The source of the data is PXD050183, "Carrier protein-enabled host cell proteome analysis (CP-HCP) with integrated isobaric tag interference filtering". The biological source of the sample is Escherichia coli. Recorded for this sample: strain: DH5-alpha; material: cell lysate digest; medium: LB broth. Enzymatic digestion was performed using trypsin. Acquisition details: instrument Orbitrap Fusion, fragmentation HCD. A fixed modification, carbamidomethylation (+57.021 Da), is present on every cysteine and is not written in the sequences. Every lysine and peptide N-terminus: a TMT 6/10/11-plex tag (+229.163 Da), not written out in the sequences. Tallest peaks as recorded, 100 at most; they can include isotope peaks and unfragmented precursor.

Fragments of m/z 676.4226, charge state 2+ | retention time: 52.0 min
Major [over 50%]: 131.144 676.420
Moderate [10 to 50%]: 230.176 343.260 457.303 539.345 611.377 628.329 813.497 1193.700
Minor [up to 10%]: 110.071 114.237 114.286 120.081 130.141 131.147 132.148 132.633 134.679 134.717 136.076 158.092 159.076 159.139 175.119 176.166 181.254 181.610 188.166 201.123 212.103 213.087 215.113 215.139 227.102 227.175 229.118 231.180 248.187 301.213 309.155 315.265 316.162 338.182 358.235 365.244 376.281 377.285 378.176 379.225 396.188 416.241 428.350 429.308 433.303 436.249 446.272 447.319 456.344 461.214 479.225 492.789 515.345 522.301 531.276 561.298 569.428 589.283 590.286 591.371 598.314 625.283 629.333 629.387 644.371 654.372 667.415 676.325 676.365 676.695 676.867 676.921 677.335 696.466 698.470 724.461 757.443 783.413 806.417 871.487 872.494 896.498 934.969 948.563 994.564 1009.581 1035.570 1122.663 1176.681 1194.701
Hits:
* LLLEDYK | confident
Modifications: only the fixed ones
Chemical formula: C58[13C]8H108N10[15N]2O17
Share of listed intensity explained: 55%
Order taken from the database: none
What each peak is: y1 at 376.281 | y2 at 539.345 | y3 at 654.372 | y4 at 783.413 | y5 at 896.498 | y6 at 1009.581 | b1 at 343.260 | b2 at 456.344 | b3 at 569.428 | b4 at 698.470 | b5 at 813.497 | a1 at 315.265 | a2 at 428.350 | precursor-H2O^2+ at 667.415 | precursor^2+ at 676.420 | immonium Y at 136.076 | reporter ion at 130.141 | reporter ion at 131.144 | reporter ion at 131.147 | reporter ion M+1 at 132.148 | y1 M+1 at 377.285 | precursor^2+ M+1 at 676.921